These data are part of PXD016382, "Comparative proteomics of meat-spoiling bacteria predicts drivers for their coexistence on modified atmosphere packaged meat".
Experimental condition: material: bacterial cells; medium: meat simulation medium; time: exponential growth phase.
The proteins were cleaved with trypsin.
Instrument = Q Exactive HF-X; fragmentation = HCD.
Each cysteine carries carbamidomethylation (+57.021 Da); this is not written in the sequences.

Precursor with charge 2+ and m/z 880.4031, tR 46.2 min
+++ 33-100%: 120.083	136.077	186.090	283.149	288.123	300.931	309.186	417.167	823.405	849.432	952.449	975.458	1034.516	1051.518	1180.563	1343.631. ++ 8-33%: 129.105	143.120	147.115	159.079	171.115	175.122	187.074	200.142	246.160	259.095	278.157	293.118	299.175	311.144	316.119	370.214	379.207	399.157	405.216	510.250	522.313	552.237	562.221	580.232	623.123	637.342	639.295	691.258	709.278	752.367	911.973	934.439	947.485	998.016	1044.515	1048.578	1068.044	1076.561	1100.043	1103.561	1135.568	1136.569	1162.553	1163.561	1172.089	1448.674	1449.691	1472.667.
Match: TGEEYEVEADDYLAR (very strong, 99%)
PTMs: none | Theoretical neutral mass: 1758.7584 Da | Error: +18.9 ppm | Intensity explained: 47% | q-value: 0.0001 | Measured neutral mass: 1758.792 Da | Residues whose order the peaks leave open: T1-G2, Y12-L13
What each peak is: 136.077: imm(Y), 159.079: b2, 175.122: y1, 187.074: int GE, 246.160: y2, 259.095: int EE, 288.123: b3, 293.118: int EY, 316.119: int GEE, 399.157: b4-H2O, 417.167: b4, 522.313: y4, 552.237: a5, 562.221: b5-H2O, 580.232: b5, 637.342: y5, 709.278: b6, 752.367: y6, 823.405: y7, 934.439: y8-H2O, 952.449: y8, 1051.518: y9, 1162.553: y10-H2O, 1163.561: y10-H2O isotope, 1180.563: y10, 1343.631: y11, 1472.667: y12
Likely interfering peptide: ANIAALNQIHYDGATIGNNEGVGNSK (3+), giving 147.115: y1, 186.090: b2, 299.175: b3, 370.214: b4, 405.216: y4, 975.458: y10